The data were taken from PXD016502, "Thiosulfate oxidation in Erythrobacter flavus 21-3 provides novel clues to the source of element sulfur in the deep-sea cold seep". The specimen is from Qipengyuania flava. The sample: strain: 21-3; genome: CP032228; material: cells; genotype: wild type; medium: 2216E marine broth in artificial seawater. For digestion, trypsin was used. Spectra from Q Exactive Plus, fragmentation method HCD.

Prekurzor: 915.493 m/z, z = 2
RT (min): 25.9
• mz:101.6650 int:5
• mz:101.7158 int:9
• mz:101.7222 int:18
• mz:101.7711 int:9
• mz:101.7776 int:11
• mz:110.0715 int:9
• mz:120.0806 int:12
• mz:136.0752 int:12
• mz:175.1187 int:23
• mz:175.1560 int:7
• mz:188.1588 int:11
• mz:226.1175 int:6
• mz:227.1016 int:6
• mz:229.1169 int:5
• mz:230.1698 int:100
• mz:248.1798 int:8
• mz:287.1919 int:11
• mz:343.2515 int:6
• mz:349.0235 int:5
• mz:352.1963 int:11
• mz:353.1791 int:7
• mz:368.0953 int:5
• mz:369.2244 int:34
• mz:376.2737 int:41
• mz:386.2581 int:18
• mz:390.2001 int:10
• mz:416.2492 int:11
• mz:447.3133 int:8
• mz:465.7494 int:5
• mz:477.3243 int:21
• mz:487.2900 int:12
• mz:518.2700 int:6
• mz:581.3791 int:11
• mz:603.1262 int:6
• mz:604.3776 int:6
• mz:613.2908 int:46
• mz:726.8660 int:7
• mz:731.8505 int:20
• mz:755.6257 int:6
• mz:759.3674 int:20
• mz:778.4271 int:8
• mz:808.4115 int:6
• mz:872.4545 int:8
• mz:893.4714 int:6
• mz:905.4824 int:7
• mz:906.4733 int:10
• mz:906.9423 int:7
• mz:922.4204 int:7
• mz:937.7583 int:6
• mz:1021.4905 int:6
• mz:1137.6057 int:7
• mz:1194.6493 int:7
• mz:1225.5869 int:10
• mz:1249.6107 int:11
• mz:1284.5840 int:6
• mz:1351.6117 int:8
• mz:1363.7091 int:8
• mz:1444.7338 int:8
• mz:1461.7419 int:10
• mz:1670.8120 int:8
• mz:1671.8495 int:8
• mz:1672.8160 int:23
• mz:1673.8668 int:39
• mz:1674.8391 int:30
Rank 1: (tmt)-GVTGMSC(cam)VVELVPPR
Match confidence: 99%
Mods: a TMT 6/10/11-plex tag on the N-terminus and carbamidomethylation on C7
Chemical formula: C76[13C]4H137N20[15N]O23S2
Cleavages seen: 7 of 14
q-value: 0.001
Fragment assignments: 230.17 is cleaved tag, 369.22 is y(3), 175.12 is y(1), 386.26 is b(2), 1249.61 is b(10), 352.20 is y(3)-NH3, 581.38 is y(5), 287.19 is b(1), 1461.74 is b(12), 906.47 is precursor-H2O(2+), 1444.73 is y(13), 1137.61 is y(10)-H2O, 922.42 is b(7), 1021.49 is b(8)